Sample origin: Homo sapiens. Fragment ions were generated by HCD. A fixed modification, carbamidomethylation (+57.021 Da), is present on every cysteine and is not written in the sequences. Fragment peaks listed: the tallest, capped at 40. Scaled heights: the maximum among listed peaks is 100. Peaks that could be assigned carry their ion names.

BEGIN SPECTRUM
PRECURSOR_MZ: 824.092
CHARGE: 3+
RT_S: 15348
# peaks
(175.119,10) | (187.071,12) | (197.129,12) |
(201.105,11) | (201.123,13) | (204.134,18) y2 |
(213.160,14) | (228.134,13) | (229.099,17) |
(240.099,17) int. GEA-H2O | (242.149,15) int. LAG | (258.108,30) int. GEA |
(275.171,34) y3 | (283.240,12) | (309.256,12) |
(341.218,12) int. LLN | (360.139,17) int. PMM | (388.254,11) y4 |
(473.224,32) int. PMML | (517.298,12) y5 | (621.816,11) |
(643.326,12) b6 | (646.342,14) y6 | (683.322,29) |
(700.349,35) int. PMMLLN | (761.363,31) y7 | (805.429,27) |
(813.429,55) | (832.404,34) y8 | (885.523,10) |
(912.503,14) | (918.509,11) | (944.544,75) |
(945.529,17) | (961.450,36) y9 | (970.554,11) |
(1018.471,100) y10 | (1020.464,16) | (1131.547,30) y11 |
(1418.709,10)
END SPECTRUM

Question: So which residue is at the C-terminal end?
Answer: It is lysine (K).

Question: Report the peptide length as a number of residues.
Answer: Number of residues: 23.

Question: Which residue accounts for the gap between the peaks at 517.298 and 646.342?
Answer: They sit 129.044 apart, and that matches glutamate (E) (residue mass 129.043).

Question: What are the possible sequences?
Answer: AVPMMLLNLVEQLGEADEELAGK - 0.99

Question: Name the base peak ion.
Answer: The ion y10 accounts for m/z 1018.471: the last 10 residues (GEADEELAGK), charge 1+.

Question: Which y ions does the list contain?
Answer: y2, y3, y4, y5, y6, y7, y8, y9, y10 and y11.

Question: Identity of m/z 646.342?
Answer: The peak at m/z 646.342 comes from y6, that is, the last 6 residues (EELAGK), charge 1+.